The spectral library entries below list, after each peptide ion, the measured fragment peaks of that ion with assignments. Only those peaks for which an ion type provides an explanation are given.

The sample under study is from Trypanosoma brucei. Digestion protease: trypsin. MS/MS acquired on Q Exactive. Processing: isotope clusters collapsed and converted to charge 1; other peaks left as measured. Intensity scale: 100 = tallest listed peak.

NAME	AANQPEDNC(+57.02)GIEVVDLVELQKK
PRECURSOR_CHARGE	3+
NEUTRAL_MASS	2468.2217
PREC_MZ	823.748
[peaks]
101.072 = 9 Imm-Q
102.056 = 4 Imm-E
115.087 = 10 a2
129.103 = 17 y1-H2O
130.087 = 3 y1-NH3
143.082 = 11 b2
147.113 = 11 y1
229.118 = 3 internal EV
243.109 = 23 internal NQ
257.124 = 17 b3
275.208 = 4 y2
342.201 = 3 internal IEV
385.180 = 9 b4
516.350 = 3 y4
645.392 = 14 y5
744.465 = 5 y6
857.542 = 4 y7
972.567 = 18 y8
1034.510 = 11 y18-NH3 2+
1071.632 = 17 y9
1170.720 = 5 y10
1299.754 = 5 y11
2085.058 = 100 y18
Confidence: 0.99

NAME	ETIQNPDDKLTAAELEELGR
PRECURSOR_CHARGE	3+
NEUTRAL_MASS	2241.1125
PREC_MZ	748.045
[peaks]
101.072 = 42 Imm-Q
102.055 = 25 a1
175.119 = 58 y1
213.087 = 48 b2-H2O
231.098 = 32 b2
232.140 = 22 y2
326.170 = 39 b3-H2O
345.224 = 23 y3
456.208 = 18 internal PDDK
474.268 = 36 y4
603.311 = 80 y5
716.395 = 100 y6
827.425 = 14 y7-H2O
845.441 = 66 y7
916.476 = 62 y8
941.456 = 18 y17-NH3 2+
987.505 = 73 y9
1088.559 = 80 y10
1656.845 = 77 y15
Confidence: 0.99

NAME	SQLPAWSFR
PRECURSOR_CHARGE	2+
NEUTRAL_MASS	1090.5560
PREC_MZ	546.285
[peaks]
101.071 = 2 Imm-Q
120.081 = 10 Imm-F
141.102 = 2 internal PA-CO
158.092 = 2 y1-NH3
159.092 = 3 Imm-W
169.097 = 3 internal PA
175.119 = 11 y1
183.150 = 3 internal LP-CO
188.103 = 2 a2
198.087 = 2 b2-H2O
199.072 = 7 b2-NH3
211.145 = 2 internal LP
216.098 = 64 b2
322.188 = 1 y2
329.182 = 6 b3
355.177 = 2 internal PAW
409.221 = 3 y3
442.208 = 1 internal PAWS
595.300 = 8 y4
666.338 = 8 y5
745.378 = 1 y6-H2O
746.366 = 4 y6-NH3
763.390 = 100 y6
876.474 = 23 y7
Confidence: 0.99

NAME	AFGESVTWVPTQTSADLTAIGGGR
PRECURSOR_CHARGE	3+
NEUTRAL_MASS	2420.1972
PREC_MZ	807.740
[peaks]
101.072 = 20 Imm-Q
120.081 = 50 Imm-F
159.092 = 24 Imm-W
171.077 = 11 internal TS-H2O
171.113 = 15 internal IG
173.129 = 12 internal VT-CO
175.120 = 24 y1
181.097 = 9 internal PT-H2O
187.072 = 9 internal GE
189.088 = 12 internal TS
191.118 = 27 a2
197.129 = 11 internal VP
199.108 = 12 internal PT
201.124 = 20 internal VT
217.082 = 15 internal ES
219.114 = 17 b2
228.135 = 11 internal IGG
230.114 = 16 internal TQ
274.102 = 9 internal GES
276.135 = 11 b3
288.134 = 16 internal TW
289.163 = 17 y3
309.157 = 28 internal PTQ-H2O
327.166 = 26 internal PTQ
334.141 = 12 internal FGE
346.184 = 90 y4
387.205 = 11 internal VTW
405.177 = 12 b4
428.215 = 16 internal PTQT
459.269 = 55 y5
530.307 = 71 y6
573.268 = 13 b6-H2O
591.275 = 11 b6
631.355 = 100 y7
674.311 = 13 b7-H2O
692.331 = 12 b7
744.438 = 50 y8
859.464 = 56 y9
878.413 = 15 b8
930.503 = 48 y10
959.468 = 34 b9-H2O
977.481 = 26 b9
1017.534 = 67 y11
1100.564 = 10 y12-H2O
1118.581 = 63 y12
1228.629 = 11 y13-H2O
1426.734 = 33 y15-H2O
1444.740 = 72 y15
1543.813 = 12 y16
Confidence: 0.99

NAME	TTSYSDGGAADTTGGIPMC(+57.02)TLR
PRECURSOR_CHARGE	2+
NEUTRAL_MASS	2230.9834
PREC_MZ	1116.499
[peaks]
136.076 = 5 Imm-Y
175.107 = 1 a2
175.119 = 7 y1
185.093 = 4 b2-H2O
203.103 = 4 b2
223.108 = 4 internal SY-CO
251.103 = 3 internal SY
272.124 = 10 b3-H2O
288.202 = 1 y2
389.251 = 2 y3
549.281 = 4 y4
751.290 = 1 b8-H2O
760.345 = 3 y6-NH3
777.376 = 100 y6
822.325 = 3 b9-H2O
890.458 = 3 y7
947.491 = 7 y8
1004.501 = 18 y9
1105.555 = 9 y10
1206.593 = 16 y11
1321.627 = 11 y12
1392.666 = 18 y13
1463.702 = 5 y14
1520.698 = 3 y15
1577.741 = 4 y16
1779.775 = 5 y18
Confidence: 0.99

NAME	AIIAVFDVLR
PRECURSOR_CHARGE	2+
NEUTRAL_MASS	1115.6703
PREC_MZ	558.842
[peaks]
120.081 = 19 Imm-F
157.134 = 66 a2
158.092 = 3 y1-NH3
175.119 = 20 y1
185.129 = 61 b2
199.181 = 7 internal II-CO
227.176 = 4 internal II
271.176 = 1 y2-NH3
284.197 = 2 internal IAV
288.203 = 3 y2
298.212 = 19 b3
362.174 = 2 internal VFD
369.250 = 8 b4
387.271 = 19 y3
502.297 = 11 y4
649.368 = 52 y5
748.434 = 54 y6
819.472 = 100 y7
932.558 = 52 y8
Confidence: 0.99